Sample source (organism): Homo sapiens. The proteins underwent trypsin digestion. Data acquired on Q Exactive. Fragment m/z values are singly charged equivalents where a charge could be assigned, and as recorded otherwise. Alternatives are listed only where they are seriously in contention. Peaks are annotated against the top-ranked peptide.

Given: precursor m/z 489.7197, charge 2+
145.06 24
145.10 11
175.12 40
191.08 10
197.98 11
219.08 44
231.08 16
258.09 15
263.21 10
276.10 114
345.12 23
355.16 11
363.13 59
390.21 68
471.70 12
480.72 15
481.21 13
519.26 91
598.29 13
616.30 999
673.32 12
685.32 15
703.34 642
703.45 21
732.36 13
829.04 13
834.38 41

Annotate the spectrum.
145.06 is b2+, 175.12 is y1+, 191.08 is int(MS-CO), 219.08 is int(MS), 258.09 is b3-H2O+, 276.10 is b3+, 345.12 is b4-H2O+, 355.16 is int(PEQ), 363.13 is b4+, 390.21 is y3+, 480.72 is precursor-H2O++, 519.26 is y4+, 598.29 is y5-H2O+, 616.30 is y5+, 703.34 is y6+, 834.38 is y7+

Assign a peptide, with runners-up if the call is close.
1) SGMSPEQSR - 99%

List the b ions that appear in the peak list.
b2, b3 and b4.

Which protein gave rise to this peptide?
Serine/arginine repetitive matrix protein 2 (SRRM2, Q9UQ35), residues 1129 to 1137.

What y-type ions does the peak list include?
y1, y3, y4, y5, y6 and y7.